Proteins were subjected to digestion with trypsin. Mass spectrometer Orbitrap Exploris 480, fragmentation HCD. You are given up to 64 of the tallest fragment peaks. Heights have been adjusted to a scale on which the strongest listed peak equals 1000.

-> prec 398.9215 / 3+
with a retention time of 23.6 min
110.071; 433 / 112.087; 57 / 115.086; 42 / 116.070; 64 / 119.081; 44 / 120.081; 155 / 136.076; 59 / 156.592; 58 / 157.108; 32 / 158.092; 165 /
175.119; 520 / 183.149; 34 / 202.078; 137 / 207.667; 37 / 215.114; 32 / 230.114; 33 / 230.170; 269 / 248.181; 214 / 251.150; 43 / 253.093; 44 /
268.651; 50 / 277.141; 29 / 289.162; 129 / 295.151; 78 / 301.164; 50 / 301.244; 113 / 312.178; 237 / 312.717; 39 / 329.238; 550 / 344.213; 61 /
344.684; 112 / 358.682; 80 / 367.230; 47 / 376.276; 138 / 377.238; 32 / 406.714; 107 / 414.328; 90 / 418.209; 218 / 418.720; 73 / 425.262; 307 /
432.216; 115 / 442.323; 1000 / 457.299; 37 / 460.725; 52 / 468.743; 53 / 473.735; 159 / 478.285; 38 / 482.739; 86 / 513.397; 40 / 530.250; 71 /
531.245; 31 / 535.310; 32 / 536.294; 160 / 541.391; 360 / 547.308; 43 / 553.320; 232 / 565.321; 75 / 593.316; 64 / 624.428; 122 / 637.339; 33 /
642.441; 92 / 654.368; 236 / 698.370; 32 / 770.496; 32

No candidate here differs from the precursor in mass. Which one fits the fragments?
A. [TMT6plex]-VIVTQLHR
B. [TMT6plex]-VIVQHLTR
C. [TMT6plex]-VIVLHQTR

The answer is A. Matched ions (b and y): 11 for A, 5 for B and 5 for C.

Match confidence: near certain
Fragment annotation:
110.071	Imm-H
112.087	Imm-R-NH3
156.592	y2++
157.108	y1-H2O+
158.092	y1-NH3+
175.119	y1+
230.114	TQ internal
230.170	intact tag
251.150	LH internal
268.651	y4-NH3++
295.151	y2-NH3+
301.244	a1+
312.178	y2+
329.238	b1+
414.328	a2+
425.262	y3+
442.323	b2+
513.397	a3+
535.310	y4-H2O+
536.294	y4-NH3+
541.391	b3+
553.320	y4+
624.428	b4-H2O+
637.339	y5-NH3+
642.441	b4+
654.368	y5+
770.496	b5+